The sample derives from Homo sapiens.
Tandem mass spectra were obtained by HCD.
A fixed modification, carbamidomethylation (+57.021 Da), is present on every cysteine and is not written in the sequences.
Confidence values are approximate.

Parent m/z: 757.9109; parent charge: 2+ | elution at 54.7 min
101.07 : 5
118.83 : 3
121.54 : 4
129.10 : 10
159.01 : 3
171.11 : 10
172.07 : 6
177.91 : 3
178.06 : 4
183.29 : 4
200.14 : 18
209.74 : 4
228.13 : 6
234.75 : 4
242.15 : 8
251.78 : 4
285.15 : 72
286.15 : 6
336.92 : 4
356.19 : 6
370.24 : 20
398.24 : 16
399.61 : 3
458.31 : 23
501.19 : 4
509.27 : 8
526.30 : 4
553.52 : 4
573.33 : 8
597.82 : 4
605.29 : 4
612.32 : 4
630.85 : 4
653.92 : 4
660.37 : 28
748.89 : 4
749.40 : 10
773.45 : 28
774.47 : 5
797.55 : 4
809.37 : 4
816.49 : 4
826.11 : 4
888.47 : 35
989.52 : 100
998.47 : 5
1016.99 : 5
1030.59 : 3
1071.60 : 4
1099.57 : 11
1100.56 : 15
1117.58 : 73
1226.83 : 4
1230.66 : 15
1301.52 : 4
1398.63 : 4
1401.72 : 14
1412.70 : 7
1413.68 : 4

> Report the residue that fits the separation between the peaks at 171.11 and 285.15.
Here the gap is 114.04, a match for asparagine (N) with its residue mass of 114.04.

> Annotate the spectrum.
m/z 458.31: y4
m/z 573.33: y5 +D
m/z 660.37: y6 +S
m/z 773.45: y7 +L
m/z 888.47: y8 +D
m/z 989.52: y9 +T
m/z 1117.58: y10 +Q
m/z 1230.66: y11 +L
m/z 1401.72: y13 +GN
m/z 171.11: b2 +IG
m/z 285.15: b3 +N
m/z 398.24: b4 +L
m/z 526.30: b5 +Q
m/z 1099.57: y10-H2O
m/z 1100.56: y10-NH3
m/z 509.27: b5-NH3
m/z 370.24: a4
m/z 749.40: precursor-NH3 2+
m/z 172.07: int(GN)
m/z 200.14: int(NL-CO)
m/z 228.13: int(NL)
m/z 242.15: int(LQ)
m/z 356.19: int(NLQ)
m/z 101.07: imm(Q)

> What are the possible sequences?
1. IGNLQTDLSDGLRL 99%

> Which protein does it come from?
Filamin-B (FLNB, O75369), residues 37 to 50.

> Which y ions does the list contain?
y4, y5, y6, y7, y8, y9, y10, y11 and y13.

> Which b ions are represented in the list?
b2, b3, b4 and b5.

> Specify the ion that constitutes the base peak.
Ion y9 is the peak at m/z 989.52: the last 9 residues (TDLSDGLRL), charge 1+.